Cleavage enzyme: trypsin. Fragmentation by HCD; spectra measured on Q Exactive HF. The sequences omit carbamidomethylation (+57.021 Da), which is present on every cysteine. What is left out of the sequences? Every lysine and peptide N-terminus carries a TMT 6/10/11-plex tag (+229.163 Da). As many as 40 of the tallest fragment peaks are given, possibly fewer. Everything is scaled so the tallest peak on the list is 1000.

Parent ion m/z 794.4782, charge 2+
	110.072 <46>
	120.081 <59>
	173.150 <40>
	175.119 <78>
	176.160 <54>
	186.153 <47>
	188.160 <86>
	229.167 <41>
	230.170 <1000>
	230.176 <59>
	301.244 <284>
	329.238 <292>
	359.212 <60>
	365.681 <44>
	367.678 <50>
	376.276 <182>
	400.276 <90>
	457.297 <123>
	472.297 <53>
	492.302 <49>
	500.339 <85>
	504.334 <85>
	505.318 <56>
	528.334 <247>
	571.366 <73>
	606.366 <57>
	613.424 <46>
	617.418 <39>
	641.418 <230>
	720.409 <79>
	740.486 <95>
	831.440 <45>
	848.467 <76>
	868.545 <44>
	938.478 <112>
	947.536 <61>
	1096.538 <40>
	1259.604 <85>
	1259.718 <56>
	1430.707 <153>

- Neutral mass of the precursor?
  1586.942 Da, i.e. (m/z − 1.00728) × 2.

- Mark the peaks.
  tag ion (230.170) | a1 (301.244) | b1 (329.238) | y1 (376.276) | b2 (400.276) | b3 (457.297) | a4 (500.339) | y2 (505.318) | b4 (528.334) | y3 (606.366) | a5 (613.424) | b5 (641.418) | y4 (720.409) | b6 (740.486) | y5-NH3 (831.440) | y5 (848.467) | b7 (868.545) | y6 (947.536) | y10 (1259.718)

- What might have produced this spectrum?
  VAGALVQNTEK
Assignment confidence: very high, 99%